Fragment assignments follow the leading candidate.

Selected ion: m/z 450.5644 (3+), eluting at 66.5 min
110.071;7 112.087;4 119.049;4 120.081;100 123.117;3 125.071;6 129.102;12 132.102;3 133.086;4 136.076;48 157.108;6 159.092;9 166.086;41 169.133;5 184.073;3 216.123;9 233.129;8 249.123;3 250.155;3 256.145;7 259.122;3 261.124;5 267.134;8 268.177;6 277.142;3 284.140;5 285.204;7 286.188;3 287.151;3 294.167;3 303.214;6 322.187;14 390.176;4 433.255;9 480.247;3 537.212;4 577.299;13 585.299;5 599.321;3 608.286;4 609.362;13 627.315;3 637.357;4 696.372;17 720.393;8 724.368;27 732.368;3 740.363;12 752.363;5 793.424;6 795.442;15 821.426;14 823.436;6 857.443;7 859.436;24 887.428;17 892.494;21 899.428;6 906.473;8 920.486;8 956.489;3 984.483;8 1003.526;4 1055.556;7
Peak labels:
F immonium 120.081
Y immonium 136.076
y1 166.086
PWHRF internal 724.368
a6 859.436
b6 887.428
PWHRFP internal 821.426
PWHR internal 577.299
b5 740.363
W immonium 159.092
b7 984.483
y2 267.134
a2 233.129
H immonium 110.071
PW-CO internal 256.145
y9-NH3++ 585.299
PW internal 284.140
b2 261.124
R-NH3 immonium 112.087
WHR internal 480.247
a7 956.489
HR internal 294.167
y2-H2O 249.123
WHRF internal 627.315
Rank 1: YPWHRFPVTF
Assignment confidence: secure
Competing matches: none in contention
Molecular formula: C69H88N16O13
Calculated monoisotopic mass: 1348.6717 Da
Residues the ladder does not order: Y1-P2, W3-R5

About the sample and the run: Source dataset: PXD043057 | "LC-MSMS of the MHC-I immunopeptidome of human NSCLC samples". Sample source (organism): Homo sapiens. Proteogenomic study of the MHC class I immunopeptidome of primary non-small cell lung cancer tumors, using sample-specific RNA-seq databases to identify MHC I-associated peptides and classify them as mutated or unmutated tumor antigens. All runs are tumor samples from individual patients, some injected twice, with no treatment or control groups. The sample: material: lung tumor tissue; clinical group: non-small cell lung carcinoma; extract: MHC class I immunoprecipitation (W6/32), eluted peptides. These are peptides measured without any protease digest. Data acquired on orbitrap.